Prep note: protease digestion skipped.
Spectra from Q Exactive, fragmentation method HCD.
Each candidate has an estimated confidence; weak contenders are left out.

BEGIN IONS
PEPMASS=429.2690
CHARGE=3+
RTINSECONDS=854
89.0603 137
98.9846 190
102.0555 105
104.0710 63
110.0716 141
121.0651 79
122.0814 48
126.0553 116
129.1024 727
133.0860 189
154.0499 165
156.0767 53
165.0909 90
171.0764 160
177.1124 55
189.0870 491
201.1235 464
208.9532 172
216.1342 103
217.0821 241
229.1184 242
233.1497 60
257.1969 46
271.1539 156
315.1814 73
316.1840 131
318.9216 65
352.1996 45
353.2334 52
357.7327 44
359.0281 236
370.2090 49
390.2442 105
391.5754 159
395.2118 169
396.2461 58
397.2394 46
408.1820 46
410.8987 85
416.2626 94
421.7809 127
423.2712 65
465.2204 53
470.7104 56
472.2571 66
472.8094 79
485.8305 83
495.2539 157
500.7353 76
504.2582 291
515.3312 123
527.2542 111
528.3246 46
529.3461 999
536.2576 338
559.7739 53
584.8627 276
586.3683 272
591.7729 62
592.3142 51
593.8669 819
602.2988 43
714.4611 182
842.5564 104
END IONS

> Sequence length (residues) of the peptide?
11 amino acid residues.

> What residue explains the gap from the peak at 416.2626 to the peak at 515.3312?
That is a gap of 99.0686, so it matches valine (V) (residue mass 99.0684).

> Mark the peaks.
m/z 416.2626: y3
m/z 515.3312: y4
m/z 586.3683: y5
m/z 714.4611: y6
m/z 357.7327: y6^2
m/z 842.5564: y7
m/z 421.7809: y7^2
m/z 485.8305: y8^2
m/z 529.3461: y9^2
m/z 353.2334: y9^3
m/z 593.8669: y10^2
m/z 396.2461: y10^3
m/z 229.1184: b2
m/z 584.8627: y10-H2O^2
m/z 201.1235: a2
m/z 423.2712: parent-H2O^3
m/z 102.0555: E immonium

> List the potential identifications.
VESKKKAVQRL 99%